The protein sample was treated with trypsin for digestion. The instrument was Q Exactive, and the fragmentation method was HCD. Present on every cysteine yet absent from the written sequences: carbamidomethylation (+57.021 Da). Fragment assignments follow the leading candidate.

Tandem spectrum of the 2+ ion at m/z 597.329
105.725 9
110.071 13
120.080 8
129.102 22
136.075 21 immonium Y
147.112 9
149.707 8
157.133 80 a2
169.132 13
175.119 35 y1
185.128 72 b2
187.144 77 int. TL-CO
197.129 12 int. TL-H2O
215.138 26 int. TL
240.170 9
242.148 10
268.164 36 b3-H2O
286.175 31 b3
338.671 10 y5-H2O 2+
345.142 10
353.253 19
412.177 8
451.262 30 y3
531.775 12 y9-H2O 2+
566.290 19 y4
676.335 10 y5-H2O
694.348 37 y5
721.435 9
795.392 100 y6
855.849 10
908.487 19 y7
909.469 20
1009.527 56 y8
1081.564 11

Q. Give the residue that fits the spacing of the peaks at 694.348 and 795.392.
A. Observed 101.044, residue mass 101.048, matched to threonine (T).

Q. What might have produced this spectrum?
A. LATLTQDYLR (confident)

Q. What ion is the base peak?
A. Ion y6 is the peak at m/z 795.392: the last 6 residues (TQDYLR), charge 1+.